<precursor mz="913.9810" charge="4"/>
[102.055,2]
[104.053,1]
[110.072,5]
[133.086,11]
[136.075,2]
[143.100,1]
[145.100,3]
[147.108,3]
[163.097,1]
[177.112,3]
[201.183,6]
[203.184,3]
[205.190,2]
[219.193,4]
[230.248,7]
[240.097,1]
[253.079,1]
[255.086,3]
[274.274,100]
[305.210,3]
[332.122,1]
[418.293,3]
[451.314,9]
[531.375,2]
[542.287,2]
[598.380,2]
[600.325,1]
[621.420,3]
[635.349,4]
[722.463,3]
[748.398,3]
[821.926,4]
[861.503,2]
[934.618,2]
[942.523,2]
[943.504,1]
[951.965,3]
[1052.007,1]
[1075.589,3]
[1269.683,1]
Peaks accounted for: 451.314: y1+ +K[+304.2054], 621.420: y3+ +GI, 722.463: y4+ +T, 934.618: y6+ +LV, 861.503: b5+, 1269.683: b9+, 635.349: b9++, 748.398: b11++ +PE, 821.926: b12++ +F, 951.965: b14++ +ME, 1052.007: b16-H2O++, 102.055: immonium E, 104.053: immonium M, 110.072: immonium H, 305.210: tag ion
Potential peptides:
1. [+304.2054]-QFAPIHAEAPEFMEMSVEQEILVTGIK[+304.2054]: strong
PTMs: an iTRAQ 8-plex tag on the N-terminus and an iTRAQ 8-plex tag on K27
Elemental formula: C151[13C]14H262N38[15N]2O48S2
Theoretical neutral mass: 3651.9142 Da
Mass error: -5.3 ppm
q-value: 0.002
Protein: ATP synthase F(1) complex subunit beta, mitochondrial (ATP5F1B, P06576)
Protein's organism: Homo sapiens
Observed mass: 3651.895 Da

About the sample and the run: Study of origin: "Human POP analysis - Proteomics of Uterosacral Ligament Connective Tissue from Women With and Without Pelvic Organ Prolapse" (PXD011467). The sample comes from Homo sapiens. Sample conditions: material: uterosacral ligament connective tissue. Proteins were cut into peptides with trypsin. Analysis was carried out on Q Exactive.